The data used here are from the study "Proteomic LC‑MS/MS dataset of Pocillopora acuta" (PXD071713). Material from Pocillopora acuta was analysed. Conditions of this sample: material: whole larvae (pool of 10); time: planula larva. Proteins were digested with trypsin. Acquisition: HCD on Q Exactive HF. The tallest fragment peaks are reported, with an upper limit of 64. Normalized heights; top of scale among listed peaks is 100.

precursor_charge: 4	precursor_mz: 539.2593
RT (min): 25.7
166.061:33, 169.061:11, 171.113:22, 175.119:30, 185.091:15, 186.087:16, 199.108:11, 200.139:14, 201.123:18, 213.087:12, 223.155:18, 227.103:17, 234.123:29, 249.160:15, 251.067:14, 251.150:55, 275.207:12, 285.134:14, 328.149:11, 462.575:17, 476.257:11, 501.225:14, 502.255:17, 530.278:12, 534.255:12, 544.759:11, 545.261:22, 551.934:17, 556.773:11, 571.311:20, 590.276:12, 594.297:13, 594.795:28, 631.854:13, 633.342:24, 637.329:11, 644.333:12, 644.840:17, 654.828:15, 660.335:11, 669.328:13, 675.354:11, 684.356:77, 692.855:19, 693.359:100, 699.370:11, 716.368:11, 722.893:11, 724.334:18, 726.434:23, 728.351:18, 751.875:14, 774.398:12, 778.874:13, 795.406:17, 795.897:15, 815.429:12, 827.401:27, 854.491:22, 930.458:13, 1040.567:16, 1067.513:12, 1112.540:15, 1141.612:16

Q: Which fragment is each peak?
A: 827.401 y_13(2+); 171.113 b_2; 728.351 y_11(2+); 795.406 y_13-CH4SO(2+); 551.934 y_13(3+); 654.828 y_10(2+); 501.225 b_5; 778.874 y_12(2+); 930.458 y_7; 1067.513 y_8; 590.276 y_14(3+); 815.429 y_6; 534.255 y_8(2+); 275.207 y_2

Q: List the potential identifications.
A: LGQSDPTM(ox)LQHDFETYKK
Assignment confidence: confident
Lower-ranked matches: nothing close

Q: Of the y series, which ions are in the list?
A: y2, y6, y7, y8, y10, y11, y12, y13 and y14.

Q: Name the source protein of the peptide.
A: Transketolase (pdam_00003282, A0A3M6TIH2, Pocillopora damicornis), residues 188 to 205 (other genes whose proteins hold it: 1).

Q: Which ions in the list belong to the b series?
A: b2 and b5.